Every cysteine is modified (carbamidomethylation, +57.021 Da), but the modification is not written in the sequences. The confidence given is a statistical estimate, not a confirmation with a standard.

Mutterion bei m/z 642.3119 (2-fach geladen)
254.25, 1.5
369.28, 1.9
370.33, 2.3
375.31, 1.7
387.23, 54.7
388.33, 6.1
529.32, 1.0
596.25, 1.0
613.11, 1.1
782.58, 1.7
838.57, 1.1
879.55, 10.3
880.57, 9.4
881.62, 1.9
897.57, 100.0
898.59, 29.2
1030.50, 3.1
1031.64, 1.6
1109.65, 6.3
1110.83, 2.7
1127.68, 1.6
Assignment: RPGSMGPVDPN(deam)R [confident, 98%]
Mods: deamidation on N11
Monoisotopic mass: 1282.6088 Da
Precursor mass error: +0.3 ppm
Matched intensity: 87%
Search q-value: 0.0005
Protein match: Large ribosomal subunit protein uL3 (rplC, P42920)
Protein positions: 142-153
Precursor neutral mass: 1282.609 Da
Ions assigned: 897.57 (b(9)), 387.23 (y(3)), 898.59 (b(9) M+1), 879.55 (b(9)-H2O), 388.33 (y(3) M+1), 1030.50 (y(10)), 782.58 (b(8)), 1031.64 (y(10) M+1), 254.25 (b(2)), 529.32 (b(5))

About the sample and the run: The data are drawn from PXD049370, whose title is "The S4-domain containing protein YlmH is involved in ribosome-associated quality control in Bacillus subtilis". Sample source (organism): Bacillus subtilis subsp. subtilis str. 168. Sample conditions: strain: 168; material: cells; medium: LB; extract: anti-FLAG affinity pull-down, in-gel tryptic digest. The digesting enzyme was trypsin. The mass spectrometer was Q Exactive Plus. Expect fragment mass errors of up to 0.5 m/z.